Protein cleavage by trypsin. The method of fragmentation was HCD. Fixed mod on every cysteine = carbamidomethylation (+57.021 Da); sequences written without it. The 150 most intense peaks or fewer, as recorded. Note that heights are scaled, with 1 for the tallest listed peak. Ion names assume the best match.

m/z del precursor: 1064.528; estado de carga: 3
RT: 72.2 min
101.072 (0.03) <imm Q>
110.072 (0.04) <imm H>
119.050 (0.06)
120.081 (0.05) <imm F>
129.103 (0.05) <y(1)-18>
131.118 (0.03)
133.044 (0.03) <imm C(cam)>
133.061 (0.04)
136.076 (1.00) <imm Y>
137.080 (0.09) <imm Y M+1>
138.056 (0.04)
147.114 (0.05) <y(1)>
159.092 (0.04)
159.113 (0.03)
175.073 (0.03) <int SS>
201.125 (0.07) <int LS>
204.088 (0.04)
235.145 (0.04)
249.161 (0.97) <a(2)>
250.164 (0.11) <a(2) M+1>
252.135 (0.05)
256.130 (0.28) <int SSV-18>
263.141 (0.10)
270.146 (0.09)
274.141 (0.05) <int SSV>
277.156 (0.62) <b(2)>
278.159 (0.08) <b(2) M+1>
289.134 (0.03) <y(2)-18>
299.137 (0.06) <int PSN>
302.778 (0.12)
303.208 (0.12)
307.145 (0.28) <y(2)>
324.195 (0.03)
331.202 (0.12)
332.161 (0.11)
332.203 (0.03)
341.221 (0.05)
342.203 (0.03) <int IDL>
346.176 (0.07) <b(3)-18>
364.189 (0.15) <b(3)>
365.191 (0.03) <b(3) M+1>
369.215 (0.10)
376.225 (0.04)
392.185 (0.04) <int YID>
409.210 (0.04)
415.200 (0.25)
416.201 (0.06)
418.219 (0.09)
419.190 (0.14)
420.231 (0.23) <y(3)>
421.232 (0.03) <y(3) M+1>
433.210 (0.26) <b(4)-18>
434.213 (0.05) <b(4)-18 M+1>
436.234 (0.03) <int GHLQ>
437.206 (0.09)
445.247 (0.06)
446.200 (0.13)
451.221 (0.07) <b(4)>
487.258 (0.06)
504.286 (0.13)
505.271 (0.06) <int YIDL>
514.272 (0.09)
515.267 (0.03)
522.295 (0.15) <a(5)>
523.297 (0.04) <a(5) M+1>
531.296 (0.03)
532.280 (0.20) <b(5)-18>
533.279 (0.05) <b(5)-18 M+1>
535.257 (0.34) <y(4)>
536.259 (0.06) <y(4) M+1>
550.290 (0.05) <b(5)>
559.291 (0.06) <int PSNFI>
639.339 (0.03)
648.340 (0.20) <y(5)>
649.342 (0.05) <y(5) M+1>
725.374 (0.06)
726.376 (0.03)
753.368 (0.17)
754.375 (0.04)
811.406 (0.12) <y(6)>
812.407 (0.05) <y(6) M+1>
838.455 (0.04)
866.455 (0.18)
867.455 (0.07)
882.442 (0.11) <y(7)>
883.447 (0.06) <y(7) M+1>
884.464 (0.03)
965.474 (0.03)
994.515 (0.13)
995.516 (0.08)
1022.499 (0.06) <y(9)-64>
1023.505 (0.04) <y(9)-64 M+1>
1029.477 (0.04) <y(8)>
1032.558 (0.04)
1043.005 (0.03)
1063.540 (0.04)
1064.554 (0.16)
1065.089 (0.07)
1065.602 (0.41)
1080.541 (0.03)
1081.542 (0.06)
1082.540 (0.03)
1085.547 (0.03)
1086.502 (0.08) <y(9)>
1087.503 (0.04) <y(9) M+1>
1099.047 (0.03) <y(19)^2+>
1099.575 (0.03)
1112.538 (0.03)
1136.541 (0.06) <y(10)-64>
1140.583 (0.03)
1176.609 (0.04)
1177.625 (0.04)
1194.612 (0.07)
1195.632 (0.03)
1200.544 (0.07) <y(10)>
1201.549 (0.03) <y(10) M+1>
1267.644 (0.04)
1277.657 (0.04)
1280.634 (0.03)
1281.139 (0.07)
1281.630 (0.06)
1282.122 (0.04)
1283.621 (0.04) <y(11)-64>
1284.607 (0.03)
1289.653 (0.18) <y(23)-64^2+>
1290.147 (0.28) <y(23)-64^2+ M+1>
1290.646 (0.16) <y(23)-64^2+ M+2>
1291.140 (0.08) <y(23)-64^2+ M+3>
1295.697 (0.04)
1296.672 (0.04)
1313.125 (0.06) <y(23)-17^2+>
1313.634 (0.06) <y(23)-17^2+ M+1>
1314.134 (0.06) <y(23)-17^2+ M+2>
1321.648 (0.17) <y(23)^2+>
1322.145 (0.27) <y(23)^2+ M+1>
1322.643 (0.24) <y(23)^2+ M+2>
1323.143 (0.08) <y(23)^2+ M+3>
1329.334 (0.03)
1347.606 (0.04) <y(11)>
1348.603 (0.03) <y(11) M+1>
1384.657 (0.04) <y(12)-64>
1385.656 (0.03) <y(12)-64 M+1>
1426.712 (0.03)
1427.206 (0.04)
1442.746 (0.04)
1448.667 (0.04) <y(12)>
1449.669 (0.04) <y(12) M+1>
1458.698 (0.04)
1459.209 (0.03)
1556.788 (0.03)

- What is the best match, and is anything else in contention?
  YLSSVPSNFIGHLQSLTFNGM[Oxidation]AYIDLCK
Est. probability: 0.99
Close rivals: -

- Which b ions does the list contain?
  b2, b3, b4 and b5.

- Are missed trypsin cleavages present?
  Count: 0.

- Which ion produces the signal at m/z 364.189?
  m/z: 364.189 | Ion: b(3) | Description: the first 3 residues (YLS), charge 1+